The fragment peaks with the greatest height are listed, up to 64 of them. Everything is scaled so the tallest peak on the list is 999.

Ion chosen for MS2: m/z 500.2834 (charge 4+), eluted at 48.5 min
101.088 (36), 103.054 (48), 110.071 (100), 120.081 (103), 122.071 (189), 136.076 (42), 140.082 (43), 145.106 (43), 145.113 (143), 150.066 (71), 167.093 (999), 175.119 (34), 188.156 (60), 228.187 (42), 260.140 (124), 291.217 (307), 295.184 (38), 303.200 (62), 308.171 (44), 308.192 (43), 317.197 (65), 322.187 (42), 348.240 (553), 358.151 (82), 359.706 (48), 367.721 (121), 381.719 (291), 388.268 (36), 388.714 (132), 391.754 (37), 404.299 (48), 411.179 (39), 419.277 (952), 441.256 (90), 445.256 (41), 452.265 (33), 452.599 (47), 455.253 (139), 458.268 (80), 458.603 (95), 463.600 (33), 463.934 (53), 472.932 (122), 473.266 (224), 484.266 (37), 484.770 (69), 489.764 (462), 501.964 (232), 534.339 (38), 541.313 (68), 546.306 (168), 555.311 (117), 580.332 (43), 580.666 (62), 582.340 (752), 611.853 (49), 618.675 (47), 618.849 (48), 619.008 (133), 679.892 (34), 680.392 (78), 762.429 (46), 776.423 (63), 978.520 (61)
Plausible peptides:
* [+144.1021]-DK[+144.1021]TEFSIIH[+57.0215]YAGK[+144.1021] (probable, 90%)
Chemical formula: C83[13C]9H144N21[15N]3O25 | Theoretical neutral mass: 1997.0947 Da | Bond coverage: 10 of 12 | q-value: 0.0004 | Neutral mass: 1997.104 Da | Residues whose order the peaks leave open: K2-T3, S6-I7
Fragment assignments: 110.071 [immonium H], 120.081 [immonium F], 136.076 [immonium Y], 260.140 [b1], 291.217 [y1], 308.171 [int IH[+57.0215]], 308.192 [b3-H2O++], 317.197 [b3++], 348.240 [y2], 358.151 [int H[+57.0215]Y], 381.719 [b4++], 388.714 [y5++], 419.277 [y3], 445.256 [y6++], 455.253 [b5++], 472.932 [b9+++], 489.764 [b6-H2O++], 546.306 [b7-H2O++], 555.311 [b7++], 580.332 [y12+++], 580.666 [y12+++ 13C], 582.340 [y4], 611.853 [b8++], 618.849 [y9++], 762.429 [b4], 776.423 [y5], 978.520 [b6-H2O]

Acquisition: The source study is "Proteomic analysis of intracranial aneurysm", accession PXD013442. Derived from Homo sapiens. The sample: material: brain vessel tissue; groups in itraq mix: control and three intracranial aneurysm subgroups (pooled). Digestion of the proteins employed trypsin. Data were collected with HCD fragmentation on LTQ Orbitrap.